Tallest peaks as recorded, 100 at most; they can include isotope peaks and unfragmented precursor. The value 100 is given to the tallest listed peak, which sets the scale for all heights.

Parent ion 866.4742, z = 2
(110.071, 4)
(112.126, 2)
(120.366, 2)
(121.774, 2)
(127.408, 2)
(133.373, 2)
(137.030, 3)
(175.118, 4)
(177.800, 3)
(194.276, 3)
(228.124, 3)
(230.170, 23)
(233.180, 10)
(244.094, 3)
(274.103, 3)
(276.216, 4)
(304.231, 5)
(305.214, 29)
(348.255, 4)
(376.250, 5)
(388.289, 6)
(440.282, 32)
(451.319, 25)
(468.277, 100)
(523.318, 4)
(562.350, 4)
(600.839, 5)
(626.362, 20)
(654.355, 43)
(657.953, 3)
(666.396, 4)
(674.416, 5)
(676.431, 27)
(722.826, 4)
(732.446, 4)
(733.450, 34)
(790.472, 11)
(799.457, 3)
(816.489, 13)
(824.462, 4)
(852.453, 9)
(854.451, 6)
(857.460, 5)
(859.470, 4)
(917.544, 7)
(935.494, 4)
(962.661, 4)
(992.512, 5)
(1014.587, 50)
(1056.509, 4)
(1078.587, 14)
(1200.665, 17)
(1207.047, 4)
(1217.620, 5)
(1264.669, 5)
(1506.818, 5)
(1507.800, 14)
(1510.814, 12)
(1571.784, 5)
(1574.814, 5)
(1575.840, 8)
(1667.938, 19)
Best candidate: [+304.2071]-YWPTM[+15.9949]GPQK[+304.2071]
Confidence: 99%
Alternative assignments: -
Modifications: a TMTpro tag on the N-terminus, oxidation on M5 and a TMTpro tag on K9; Molecular formula: C68[13C]14H124N14[15N]4O20S; Theoretical neutral mass: 1730.9311 Da; Mass error: +1.6 ppm; Bonds covered: 6 of 8; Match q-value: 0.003; Protein: Beta-galactosidase (Glb1, P23780); Measured neutral mass: 1730.934 Da; Stretches of unproven order: P3-T4, P7-Q8
Fragment annotation: 451.319 is y1, 676.431 is y3, 733.450 is y4, 1078.587 is y7, 1264.669 is y8, 468.277 is b1, 654.355 is b2, 852.453 is b4, 1056.509 is b6, 562.350 is y2-NH3, 816.489 is y5-CH4SO, 1014.587 is y7-CH4SO, 1200.665 is y8-CH4SO, 935.494 is b5-CH4SO, 992.512 is b6-CH4SO, 1217.620 is b8-CH4SO, 440.282 is a1, 626.362 is a2, 824.462 is a4, 857.460 is prec-H2O²⁺, 305.214 is intact tag

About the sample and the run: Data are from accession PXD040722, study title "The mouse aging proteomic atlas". Sample from Mus musculus. Conditions of this sample: strain: C57BL/6J; genotype: wild type; mixed in run: ages 6, 15, 24 and 30 months. The enzyme used for digestion was trypsin. Instrument = Orbitrap Fusion Lumos.